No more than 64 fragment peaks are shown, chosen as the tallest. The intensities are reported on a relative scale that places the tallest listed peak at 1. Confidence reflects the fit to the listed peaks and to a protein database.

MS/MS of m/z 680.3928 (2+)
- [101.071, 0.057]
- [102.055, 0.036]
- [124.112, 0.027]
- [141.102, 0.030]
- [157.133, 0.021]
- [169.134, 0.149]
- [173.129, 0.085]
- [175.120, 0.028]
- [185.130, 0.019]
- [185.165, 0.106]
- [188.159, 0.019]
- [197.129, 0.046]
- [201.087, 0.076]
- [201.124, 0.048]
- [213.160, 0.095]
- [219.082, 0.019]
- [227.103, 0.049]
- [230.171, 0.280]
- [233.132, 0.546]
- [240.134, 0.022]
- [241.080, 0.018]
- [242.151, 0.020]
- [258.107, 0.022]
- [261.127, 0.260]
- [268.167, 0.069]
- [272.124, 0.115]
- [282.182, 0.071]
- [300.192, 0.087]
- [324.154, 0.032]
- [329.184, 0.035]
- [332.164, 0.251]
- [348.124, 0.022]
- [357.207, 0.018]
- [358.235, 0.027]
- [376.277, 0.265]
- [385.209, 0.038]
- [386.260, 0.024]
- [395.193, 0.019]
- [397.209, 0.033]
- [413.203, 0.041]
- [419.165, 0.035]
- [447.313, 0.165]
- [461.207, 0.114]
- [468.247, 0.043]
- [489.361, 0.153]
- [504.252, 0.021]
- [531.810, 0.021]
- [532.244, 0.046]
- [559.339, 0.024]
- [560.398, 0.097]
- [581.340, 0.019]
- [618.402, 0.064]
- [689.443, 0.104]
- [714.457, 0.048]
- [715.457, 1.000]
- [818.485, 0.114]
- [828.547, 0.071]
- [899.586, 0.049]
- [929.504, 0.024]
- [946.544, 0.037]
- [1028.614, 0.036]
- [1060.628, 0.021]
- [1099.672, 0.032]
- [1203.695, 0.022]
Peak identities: [(376.277, "y1"), (489.361, "y2"), (618.402, "y3"), (715.457, "y4"), (828.547, "y5"), (899.586, "y6"), (1028.614, "y7"), (261.127, "b2"), (332.164, "b3"), (461.207, "b4"), (532.244, "b5"), (197.129, "b2-CH4SO"), (268.167, "b3-CH4SO"), (397.209, "b4-CH4SO"), (468.247, "b5-CH4SO"), (233.132, "a2"), (504.252, "a5"), (157.133, "int IA-CO"), (185.130, "int IA"), (201.087, "int AE"), (227.103, "int PE"), (272.124, "int AEA"), (282.182, "int AIP"), (385.209, "int IAEA"), (102.055, "imm E"), (230.171, "whole tag")]
Plausible peptides:
1) M(ox)IAEAIPELK(tmt), probability 99%
Molecular formula: C58[13C]4H107N12[15N]O18S
Error: +2.1 ppm
Explained intensity: 68%
Cleavages seen: 8 of 9
Protein: Malate dehydrogenase, mitochondrial (Mdh2, P08249)
Residues: 315-324
Organism: Mus musculus
Order taken from the database: M1-I2

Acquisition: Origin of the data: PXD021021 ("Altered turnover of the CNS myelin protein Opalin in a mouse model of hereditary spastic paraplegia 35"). This one is from Mus musculus. Proteolysis was carried out with trypsin. Instrument of acquisition: LTQ Orbitrap Velos. The peak lists were processed by MaxQuant, which moves fragments of known charge to their 1+ m/z.